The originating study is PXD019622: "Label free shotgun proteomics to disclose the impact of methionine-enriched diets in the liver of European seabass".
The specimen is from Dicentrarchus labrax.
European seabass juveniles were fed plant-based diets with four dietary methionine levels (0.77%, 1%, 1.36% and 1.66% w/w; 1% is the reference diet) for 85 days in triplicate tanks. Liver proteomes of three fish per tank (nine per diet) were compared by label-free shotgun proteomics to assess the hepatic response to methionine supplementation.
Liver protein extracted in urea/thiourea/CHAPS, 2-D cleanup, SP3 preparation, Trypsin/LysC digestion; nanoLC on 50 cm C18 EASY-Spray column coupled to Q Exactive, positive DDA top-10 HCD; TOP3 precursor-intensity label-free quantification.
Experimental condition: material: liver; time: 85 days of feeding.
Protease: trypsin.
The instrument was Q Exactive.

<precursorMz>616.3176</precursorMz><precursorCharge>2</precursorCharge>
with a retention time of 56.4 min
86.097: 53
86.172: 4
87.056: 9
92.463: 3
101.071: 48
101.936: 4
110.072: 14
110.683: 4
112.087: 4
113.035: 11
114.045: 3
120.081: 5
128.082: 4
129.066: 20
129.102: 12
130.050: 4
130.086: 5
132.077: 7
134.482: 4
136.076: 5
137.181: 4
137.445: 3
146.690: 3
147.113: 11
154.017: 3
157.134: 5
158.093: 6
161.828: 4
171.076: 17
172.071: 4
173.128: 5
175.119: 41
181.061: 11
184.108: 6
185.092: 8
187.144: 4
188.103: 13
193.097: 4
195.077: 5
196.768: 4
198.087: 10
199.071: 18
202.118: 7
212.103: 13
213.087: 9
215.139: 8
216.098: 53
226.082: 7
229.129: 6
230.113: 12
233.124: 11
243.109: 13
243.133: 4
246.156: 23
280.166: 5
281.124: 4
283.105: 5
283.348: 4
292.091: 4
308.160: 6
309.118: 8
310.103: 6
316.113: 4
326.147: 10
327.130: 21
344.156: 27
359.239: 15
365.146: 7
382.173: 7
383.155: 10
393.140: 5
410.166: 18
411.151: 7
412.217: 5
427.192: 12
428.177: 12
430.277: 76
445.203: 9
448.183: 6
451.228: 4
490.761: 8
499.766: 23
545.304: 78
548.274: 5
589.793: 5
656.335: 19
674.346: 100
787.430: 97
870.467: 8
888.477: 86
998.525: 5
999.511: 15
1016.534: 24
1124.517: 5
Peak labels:
  86.097 L/I immonium
  87.056 N immonium
  101.071 Q immonium
  112.087 R-NH3 immonium
  158.093 y1-NH3
  175.119 y1
  187.144 int. TL-CO
  188.103 a2
  198.087 b2-H2O
  199.071 b2-NH3
  202.118 int. QT-CO
  212.103 int. QT-H2O
  215.139 int. TL
  216.098 b2
  229.129 y2-NH3
  230.113 int. QT
  243.109 int. NQ
  243.133 int. LE
  246.156 y2
  316.113 int. EDA
  326.147 b3-H2O
  327.130 b3-NH3
  344.156 b3
  359.239 y3
  427.192 b4-H2O
  428.177 b4-NH3
  430.277 y4
  445.203 b4
  499.766 y9-H2O^2
  545.304 y5
  656.335 y6-H2O
  674.346 y6
  787.430 y7
  870.467 y8-H2O
  888.477 y8
  998.525 y9-H2O
  999.511 y9-NH3
  1016.534 y9
Match: TNQTLEDALAR
Confidence in the match: 0.99
Molecular formula: C50H86N16O20; Calculated monoisotopic mass: 1230.6204 Da; Matched intensity: 73%; Bond coverage: 9 of 10; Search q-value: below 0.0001; From protein: Desmoplakin a (LOC127373778, A0A8C4HWH1); Taxon: Dicentrarchus labrax; Precursor neutral mass: 1230.621 Da